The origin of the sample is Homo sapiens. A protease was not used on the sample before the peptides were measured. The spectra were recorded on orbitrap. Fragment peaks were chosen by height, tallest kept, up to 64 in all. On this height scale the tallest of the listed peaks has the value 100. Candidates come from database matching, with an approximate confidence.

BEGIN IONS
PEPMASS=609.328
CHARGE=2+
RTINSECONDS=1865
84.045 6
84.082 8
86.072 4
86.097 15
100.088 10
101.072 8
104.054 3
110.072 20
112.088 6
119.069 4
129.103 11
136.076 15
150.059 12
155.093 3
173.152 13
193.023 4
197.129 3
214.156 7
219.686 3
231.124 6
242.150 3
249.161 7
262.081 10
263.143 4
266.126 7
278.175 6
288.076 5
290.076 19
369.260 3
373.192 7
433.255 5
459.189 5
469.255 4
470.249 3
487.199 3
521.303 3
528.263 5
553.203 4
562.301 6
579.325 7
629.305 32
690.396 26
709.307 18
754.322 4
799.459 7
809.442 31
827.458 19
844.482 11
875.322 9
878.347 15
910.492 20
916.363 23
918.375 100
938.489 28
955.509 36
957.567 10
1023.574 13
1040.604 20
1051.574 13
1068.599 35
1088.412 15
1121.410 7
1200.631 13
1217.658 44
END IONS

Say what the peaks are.
150.059: y1; 263.143: y2; 528.263: y4; 433.255: b3; 562.301: b4; 690.396: b5; 827.458: b6; 955.509: b7; 1068.599: b8; 373.192: y3-H2O; 809.442: b6-H2O; 938.489: b7-NH3; 469.255: b7-H2O++; 1051.574: b8-NH3; 249.161: a2; 799.459: a6; 1040.604: a8; 1217.658: precursor; 84.045: imm(E-H2O); 84.082: imm(K-NH3); 86.097: imm(L/I); 101.072: imm(Q); 104.054: imm(M); 110.072: imm(H); 112.088: imm(R-NH3); 136.076: imm(Y)

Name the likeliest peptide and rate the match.
YLREKHQIM
Certainty: 99%

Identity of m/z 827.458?
You are looking at b6 at m/z 827.458, which corresponds to the first 6 residues (YLREKH), charge 1+.

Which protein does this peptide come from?
Dual specificity mitogen-activated protein kinase kinase 2 (MAP2K2, P36507), residues 183 to 191.

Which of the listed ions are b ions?
b3, b4, b5, b6, b7 and b8.